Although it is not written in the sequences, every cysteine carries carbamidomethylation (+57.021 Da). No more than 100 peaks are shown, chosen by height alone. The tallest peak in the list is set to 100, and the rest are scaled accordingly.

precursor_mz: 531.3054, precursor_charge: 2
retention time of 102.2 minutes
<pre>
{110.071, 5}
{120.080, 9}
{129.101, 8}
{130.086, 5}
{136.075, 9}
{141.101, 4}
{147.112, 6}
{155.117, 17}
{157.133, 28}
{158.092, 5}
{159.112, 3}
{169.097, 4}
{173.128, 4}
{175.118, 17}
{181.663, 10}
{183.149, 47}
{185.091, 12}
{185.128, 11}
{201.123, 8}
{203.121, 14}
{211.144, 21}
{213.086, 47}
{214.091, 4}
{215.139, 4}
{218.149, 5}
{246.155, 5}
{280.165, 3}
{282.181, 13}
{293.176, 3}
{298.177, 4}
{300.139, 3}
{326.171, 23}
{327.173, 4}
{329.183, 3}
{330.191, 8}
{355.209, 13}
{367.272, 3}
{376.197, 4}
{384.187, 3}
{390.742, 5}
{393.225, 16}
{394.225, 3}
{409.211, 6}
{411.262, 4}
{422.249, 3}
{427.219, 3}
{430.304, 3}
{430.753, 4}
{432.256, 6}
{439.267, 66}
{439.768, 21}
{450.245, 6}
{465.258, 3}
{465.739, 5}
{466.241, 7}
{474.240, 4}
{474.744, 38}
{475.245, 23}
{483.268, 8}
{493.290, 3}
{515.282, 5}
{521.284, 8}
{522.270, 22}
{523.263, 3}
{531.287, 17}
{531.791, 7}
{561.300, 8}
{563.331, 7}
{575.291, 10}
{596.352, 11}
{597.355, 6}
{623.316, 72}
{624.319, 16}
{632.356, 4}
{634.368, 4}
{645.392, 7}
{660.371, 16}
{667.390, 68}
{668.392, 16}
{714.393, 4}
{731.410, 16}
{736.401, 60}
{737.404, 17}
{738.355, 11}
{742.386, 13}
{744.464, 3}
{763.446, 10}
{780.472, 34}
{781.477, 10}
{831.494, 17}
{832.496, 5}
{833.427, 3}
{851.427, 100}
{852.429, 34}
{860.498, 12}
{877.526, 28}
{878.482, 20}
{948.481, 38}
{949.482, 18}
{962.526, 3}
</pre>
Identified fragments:
mz,ion
147.11,y1 +K
430.30,y4 +LIG
645.39,y6 +SQ
744.46,y7 +V
831.49,y8 +S
962.53,y9 +M
129.10,y1-H2O
130.09,y1-NH3
300.14,b3-H2O
203.12,a2
832.50,y8 M+1
Shortlist:
1. VMSVSQLIGK	0.90
Theoretical neutral mass: 1060.5951 Da
Precursor mass error: +1.1 ppm
Matched intensity: 5%
From protein: Uncharacterized HIT-like protein Rv0759c (Rv0759c, P9WML3)
Location: 59-68
Protein's organism: Mycobacterium tuberculosis
Neutral mass: 1060.596 Da
Order not fixed by the main ion series: S5-Q6, L7-G9
Likely interfering peptide: LPDITEFAR (2+), giving y1 175.12, b2 211.14, y2 246.16, b3 326.17, y3 393.23, y4 522.27, y5 623.32, y6 736.40, y7 851.43, y8 948.48

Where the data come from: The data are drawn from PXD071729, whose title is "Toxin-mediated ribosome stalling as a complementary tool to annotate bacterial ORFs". The specimen is from Mycobacterium tuberculosis H37Rv. The protease used was trypsin. Acquisition instrument: Orbitrap Eclipse.